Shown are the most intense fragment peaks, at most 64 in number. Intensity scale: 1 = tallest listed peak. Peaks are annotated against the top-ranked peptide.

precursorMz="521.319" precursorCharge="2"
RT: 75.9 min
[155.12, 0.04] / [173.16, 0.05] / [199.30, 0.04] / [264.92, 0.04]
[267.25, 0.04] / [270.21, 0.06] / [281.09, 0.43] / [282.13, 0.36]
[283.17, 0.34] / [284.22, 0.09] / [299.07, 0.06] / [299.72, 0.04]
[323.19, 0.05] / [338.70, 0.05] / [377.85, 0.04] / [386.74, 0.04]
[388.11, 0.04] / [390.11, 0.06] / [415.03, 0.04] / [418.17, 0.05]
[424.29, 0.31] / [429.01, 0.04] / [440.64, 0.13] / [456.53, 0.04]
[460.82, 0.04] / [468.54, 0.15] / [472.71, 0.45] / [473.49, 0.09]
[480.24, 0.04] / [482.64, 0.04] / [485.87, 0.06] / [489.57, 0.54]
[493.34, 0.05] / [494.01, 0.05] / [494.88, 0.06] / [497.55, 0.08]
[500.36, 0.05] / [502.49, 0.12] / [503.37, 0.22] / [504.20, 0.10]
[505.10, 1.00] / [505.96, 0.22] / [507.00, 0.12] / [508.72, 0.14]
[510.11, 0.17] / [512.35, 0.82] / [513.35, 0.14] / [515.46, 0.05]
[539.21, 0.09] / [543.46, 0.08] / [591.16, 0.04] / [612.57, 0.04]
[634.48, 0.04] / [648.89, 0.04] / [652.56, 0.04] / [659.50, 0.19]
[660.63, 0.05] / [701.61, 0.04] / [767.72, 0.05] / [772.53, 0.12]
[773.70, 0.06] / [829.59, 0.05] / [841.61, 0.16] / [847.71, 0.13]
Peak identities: 503.37 (y4); 659.50 (y6); 772.53 (y7); 270.21 (b2); 539.21 (b5); 652.56 (b6); 634.48 (b6-18); 512.35 (precursor-18^2+); 660.63 (y6 13C); 773.70 (y7 13C)
Matches:
- [Formyl]-QILGVIDKK	high, 85%
Molecular formula: C47H84N12O14; Calculated mass: 1040.6230 Da; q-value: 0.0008; Protein: Caprin-1 (CAPRIN1, Q14444); Measured neutral mass: 1040.623 Da; Order taken from the database: Q1-I2, G4-V5, D7-K9

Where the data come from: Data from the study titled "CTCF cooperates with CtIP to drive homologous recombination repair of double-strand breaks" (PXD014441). The biological material was derived from Homo sapiens. Sample conditions: strain: HEK293T; material: cells; genotype: transient expression of SFB-tagged CTCF; treatment: untreated; dose: 0 Gy; extract: SFB tandem affinity pull-down (streptavidin, S-protein), in-gel trypsin digest. Proteins were subjected to digestion with trypsin. Mass spectrometer: Orbitrap Fusion Lumos. Fragmentation method: CID. The fragment scans are low resolution (about ±0.5 m/z).